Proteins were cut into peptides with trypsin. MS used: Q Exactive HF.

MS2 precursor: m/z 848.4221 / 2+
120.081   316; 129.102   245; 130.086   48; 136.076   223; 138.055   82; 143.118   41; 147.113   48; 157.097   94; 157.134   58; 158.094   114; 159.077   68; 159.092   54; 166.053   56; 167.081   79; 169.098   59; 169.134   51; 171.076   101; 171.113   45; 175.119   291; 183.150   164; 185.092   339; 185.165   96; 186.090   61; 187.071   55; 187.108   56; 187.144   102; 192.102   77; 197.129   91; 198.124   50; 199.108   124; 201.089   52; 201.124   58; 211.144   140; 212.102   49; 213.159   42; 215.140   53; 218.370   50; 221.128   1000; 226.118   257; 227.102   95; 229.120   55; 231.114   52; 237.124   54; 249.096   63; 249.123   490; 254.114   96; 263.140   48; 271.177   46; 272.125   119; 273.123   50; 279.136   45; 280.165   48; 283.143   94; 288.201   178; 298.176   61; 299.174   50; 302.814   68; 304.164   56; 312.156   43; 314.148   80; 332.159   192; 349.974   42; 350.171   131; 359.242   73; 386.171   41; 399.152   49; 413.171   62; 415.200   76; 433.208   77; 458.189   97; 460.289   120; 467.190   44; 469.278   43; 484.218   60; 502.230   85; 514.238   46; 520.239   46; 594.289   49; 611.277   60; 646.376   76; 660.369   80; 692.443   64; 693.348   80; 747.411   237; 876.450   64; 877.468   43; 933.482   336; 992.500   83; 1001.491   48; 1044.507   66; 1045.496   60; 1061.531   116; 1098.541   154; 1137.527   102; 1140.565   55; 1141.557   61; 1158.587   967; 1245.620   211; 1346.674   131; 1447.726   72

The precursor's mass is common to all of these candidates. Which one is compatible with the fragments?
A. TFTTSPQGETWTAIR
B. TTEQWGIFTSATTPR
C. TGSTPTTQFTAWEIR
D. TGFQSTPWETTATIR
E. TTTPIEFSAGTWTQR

Result: A, TFTTSPQGETWTAIR. Matching b and y ions: 15 for A, 1 for B, 3 for C, 4 for D and 1 for E.

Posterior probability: 0.99
What each peak is: 221.128 [a2+]; 1158.587 [y10+]; 249.123 [b2+]; 185.092 [int. SP]; 933.482 [y8+]; 120.081 [imm. F]; 175.119 [y1+]; 226.118 [int. PQ]; 747.411 [y6+]; 1245.620 [y11+]; 332.159 [b3-H2O+]; 288.201 [y2+]; 350.171 [b3+]; 1346.674 [y12+]; 460.289 [y4+]; 1061.531 [y9+]; 158.094 [y1-NH3+]; 283.143 [int. PQG]; 157.097 [int. SP-CO]; 167.081 [int. SP-H2O]; 433.208 [b4-H2O+]; 646.376 [y5+]; 359.242 [y3+]; 1447.726 [y13+]; 159.077 [int. GE-CO]; 1044.507 [y9-NH3+]; 876.450 [y7+]; 1141.557 [y10-NH3+]; 1140.565 [y10-H2O+]; 187.071 [int. GE]; 159.092 [imm. W]; 231.114 [b2-H2O+]; 198.124 [int. PQ-CO]; 520.239 [b5-H2O+]; 271.177 [y2-NH3+]